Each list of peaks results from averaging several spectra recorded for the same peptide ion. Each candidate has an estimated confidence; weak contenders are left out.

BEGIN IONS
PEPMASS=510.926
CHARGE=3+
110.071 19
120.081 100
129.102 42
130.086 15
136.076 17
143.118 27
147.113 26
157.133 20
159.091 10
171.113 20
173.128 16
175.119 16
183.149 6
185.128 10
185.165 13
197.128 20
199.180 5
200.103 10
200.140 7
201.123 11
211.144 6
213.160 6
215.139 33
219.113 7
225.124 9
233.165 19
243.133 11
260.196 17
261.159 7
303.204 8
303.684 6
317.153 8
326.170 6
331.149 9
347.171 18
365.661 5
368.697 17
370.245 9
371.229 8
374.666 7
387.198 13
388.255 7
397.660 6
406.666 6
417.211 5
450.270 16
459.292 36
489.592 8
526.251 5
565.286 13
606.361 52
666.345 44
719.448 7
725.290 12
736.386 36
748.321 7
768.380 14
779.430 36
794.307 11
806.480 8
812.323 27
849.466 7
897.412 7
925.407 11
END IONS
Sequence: M(ox)ERYESLFAQLK
Confidence: confident, 99%
Modified residues: oxidation on M1
Theoretical neutral mass: 1529.7548 Da
Bond coverage: 7 of 11
Protein: Tryptophan synthase alpha chain (trpA, P0A877)
Taxon: Escherichia coli
Assigned peaks: 120.08 [Imm-F] | 129.10 [y1-H2O] | 130.09 [y1-NH3] | 136.08 [Imm-Y] | 147.11 [y1] | 260.20 [y2] | 303.68 [y5(2+)] | 347.17 [internal-FAQ] | 370.25 [y3-H2O] | 371.23 [y3-NH3] | 388.26 [y3] | 397.66 [b6-H2O(2+)] | 406.67 [b6(2+)] | 459.29 [y4] | 489.59 [parent-CH4SO(3+)] | 606.36 [y5] | 719.45 [y6] | 725.29 [b5] | 748.32 [b6-CH4SO] | 794.31 [b6-H2O] | 806.48 [y7] | 812.32 [b6] | 897.41 [a7] | 925.41 [b7]

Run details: Source species: Escherichia coli. Fragmentation was done with HCD.